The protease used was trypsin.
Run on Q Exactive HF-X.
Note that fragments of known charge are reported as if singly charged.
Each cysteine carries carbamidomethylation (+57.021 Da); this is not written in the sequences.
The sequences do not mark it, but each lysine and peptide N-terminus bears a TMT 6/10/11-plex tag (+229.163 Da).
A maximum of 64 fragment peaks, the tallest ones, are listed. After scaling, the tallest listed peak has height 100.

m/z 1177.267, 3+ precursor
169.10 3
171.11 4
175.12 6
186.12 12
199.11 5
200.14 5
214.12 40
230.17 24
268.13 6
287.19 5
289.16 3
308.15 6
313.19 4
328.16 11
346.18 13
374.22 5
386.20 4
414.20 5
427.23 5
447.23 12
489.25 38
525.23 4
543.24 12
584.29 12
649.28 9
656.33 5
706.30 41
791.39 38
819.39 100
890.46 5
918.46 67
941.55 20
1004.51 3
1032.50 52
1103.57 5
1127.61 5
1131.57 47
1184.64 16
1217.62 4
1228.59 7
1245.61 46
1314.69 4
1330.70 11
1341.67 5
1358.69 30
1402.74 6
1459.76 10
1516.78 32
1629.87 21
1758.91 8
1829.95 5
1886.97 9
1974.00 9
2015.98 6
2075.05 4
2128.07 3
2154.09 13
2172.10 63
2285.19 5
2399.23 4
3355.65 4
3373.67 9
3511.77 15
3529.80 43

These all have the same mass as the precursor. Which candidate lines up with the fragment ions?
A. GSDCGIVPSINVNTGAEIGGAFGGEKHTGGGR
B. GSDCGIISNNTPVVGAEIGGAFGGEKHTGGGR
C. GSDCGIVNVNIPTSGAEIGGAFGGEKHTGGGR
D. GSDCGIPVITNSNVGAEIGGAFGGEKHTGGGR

Which one? C, GSDCGIVNVNIPTSGAEIGGAFGGEKHTGGGR.

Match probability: 99%
Explained peaks: 819.39 b6, 918.46 b7, 2172.10 y21, 1032.50 b8, 1131.57 b9, 1245.61 b10, 3529.80 prec, 706.30 b5, 214.12 VN internal, 791.39 a6, 489.25 b3, 1516.78 y14, 1358.69 b11, 230.17 whole tag, 1629.87 y15, 941.55 y7, 1184.64 y10, 346.18 y4, 2154.09 y21-H2O, 543.24 PTSGAE internal, 447.23 y5, 186.12 VN-CO internal, 584.29 y6, 1330.70 a11, 328.16 NVN internal, 1459.76 y13, 1974.00 y19, 649.28 b4, 1886.97 y18, 1758.91 y16, 1228.59 b10-NH3, 175.12 y1, 1402.74 y12, 2285.19 y22, 890.46 a7, 414.20 PTSGA internal, 1127.61 y9, 199.11 PT internal, 1829.95 y17, 1341.67 b11-NH3, 374.22 b2, 1103.57 a9, 287.19 b1, 427.23 VNVN internal, 2399.23 y23, 2075.05 y20, 1217.62 a10, 313.19 VNV internal, 171.11 GI internal, 289.16 y3, 1004.51 a8, 2128.07 b20